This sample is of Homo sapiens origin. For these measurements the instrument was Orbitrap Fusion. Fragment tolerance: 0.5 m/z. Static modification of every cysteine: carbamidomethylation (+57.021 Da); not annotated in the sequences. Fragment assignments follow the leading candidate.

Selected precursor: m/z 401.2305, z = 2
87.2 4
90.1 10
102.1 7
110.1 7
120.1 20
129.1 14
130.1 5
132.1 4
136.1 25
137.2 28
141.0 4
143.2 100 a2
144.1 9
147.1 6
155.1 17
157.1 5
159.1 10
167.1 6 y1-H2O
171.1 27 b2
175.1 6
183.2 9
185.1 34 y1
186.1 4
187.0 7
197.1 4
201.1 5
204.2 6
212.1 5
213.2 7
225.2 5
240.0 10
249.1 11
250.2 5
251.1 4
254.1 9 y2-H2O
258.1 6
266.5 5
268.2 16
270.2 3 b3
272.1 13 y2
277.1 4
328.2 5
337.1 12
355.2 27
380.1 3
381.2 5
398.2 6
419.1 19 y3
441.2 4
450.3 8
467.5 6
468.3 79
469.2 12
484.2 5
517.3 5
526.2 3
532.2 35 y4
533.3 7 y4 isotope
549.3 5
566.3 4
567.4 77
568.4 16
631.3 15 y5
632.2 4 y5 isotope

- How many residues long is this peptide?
  Residue count: 7.

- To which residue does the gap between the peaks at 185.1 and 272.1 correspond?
  Here the gap is 87.0, a match for serine (S) with its residue mass of 87.0.

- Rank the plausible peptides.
  GLVLM[Oxidation]SR[Label:13C(6)15N(4)] - confident

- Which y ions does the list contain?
  y1, y2, y3, y4 and y5.

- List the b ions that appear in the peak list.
  b2 and b3.

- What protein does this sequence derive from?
  Calnexin (CANX, P27824), residues 119 to 125.

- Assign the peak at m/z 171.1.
  The identity of the m/z 171.1 peak is b2: the first 2 residues (GL), charge 1+.